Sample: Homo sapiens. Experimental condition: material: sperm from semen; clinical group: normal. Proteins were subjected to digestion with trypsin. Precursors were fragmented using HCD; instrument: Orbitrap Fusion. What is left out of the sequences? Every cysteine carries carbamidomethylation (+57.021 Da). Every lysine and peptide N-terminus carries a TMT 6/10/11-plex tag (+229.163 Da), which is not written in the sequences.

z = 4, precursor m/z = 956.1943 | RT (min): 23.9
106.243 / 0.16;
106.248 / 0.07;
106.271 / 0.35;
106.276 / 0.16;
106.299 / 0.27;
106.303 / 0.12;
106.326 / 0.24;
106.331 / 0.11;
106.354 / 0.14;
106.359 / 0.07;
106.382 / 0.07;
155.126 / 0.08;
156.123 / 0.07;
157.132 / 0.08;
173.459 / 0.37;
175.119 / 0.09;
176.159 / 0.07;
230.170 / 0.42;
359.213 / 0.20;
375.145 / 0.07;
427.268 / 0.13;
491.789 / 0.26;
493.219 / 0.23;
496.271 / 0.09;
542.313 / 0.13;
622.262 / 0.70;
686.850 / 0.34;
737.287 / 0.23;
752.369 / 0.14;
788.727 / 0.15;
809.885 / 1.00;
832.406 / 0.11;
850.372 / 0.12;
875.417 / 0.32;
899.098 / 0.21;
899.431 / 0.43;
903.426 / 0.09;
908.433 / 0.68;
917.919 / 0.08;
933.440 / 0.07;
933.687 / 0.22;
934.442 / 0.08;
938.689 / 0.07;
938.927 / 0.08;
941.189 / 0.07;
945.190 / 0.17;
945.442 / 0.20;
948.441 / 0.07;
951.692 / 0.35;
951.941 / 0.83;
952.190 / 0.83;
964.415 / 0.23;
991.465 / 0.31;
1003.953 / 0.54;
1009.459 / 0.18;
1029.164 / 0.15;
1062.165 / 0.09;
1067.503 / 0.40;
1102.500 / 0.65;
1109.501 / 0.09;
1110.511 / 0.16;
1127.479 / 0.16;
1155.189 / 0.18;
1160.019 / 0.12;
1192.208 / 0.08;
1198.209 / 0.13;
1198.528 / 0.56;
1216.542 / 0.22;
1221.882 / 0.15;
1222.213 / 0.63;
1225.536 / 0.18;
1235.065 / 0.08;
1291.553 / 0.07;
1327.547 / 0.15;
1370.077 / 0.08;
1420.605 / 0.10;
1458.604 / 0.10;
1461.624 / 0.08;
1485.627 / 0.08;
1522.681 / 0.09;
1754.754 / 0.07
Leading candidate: EHKETCEMDWSDKMEAYNIDETCGR, very high
Share of listed intensity explained: 68%
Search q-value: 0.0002
Protein: Tektin-4 (TEKT4, Q8WW24)
Taxon: Homo sapiens
Matched peaks: b9++ 809.885 | precursor-NH3++++ iso1 952.190 | precursor-NH3++++ 951.941 | y5 622.262 | y13++ 908.433 | y16++ 1102.500 | b12++ 1003.953 | y13-H2O++ 899.431 | whole tag 230.170 | b20+++ 1067.503 | precursor-H2O++++ 951.692 | b7++ 686.850 | b15+++ 875.417 | b18+++ 991.465 | b4++ 491.789 | y8 964.415 | y4 493.219 | y6 737.287 | b24+++ 1216.542 | b16+++ 899.098 | b1 359.213 | y18++ 1225.536 | y24+++ 1155.189 | y15++ 1009.459 | b21+++ 1110.511 | y9 1127.479 | b13+++ 788.727 | b19+++ 1029.164 | y11 1327.547 | b8++ 752.369 | b3++ 427.268 | b5++ 542.313 | y7 850.372 | y17++ 1160.019 | b14+++ 832.406 | y21++ 1420.605 | y12 1458.604 | y23+++ 1109.501 | b2 496.271 | y1 175.119 | y20++ 1370.077 | y3-NH3 375.145